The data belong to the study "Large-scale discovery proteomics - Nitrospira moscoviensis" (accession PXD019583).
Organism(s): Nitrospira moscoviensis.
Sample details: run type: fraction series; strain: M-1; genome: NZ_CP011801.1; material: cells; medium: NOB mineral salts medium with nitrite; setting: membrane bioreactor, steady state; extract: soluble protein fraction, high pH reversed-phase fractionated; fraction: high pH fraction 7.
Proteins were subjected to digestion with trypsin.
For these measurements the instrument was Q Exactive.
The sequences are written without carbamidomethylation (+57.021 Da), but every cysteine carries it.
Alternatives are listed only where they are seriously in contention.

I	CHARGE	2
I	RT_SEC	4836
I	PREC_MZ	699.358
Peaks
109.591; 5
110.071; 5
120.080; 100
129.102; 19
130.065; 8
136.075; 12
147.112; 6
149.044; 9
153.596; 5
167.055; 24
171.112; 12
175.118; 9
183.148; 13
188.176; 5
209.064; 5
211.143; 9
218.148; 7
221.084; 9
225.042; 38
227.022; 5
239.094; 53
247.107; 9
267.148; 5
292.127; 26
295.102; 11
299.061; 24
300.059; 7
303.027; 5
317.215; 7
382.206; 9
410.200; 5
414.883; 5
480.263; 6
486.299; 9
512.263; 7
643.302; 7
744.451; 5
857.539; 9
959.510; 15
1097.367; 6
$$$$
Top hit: SGFFPLTEAMVAK (prob. 90%)
Formula: C65H100N14O18S
Theoretical neutral mass: 1396.7061 Da
Bond coverage: 5 of 12
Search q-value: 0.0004
Protein match: Phosphate ABC transporter, periplasmic phosphate-binding protein (pstS, A0A0K2GC49)
Precursor neutral mass: 1396.701 Da
Residues the ladder does not order: S1-F3, P5-M10
Assignments: F immonium (120.080); y1-H2O+ (129.102); y1+ (147.112); y2+ (218.148); b3+ (292.127); y3+ (317.215); y9++ (480.263); y9+ (959.510)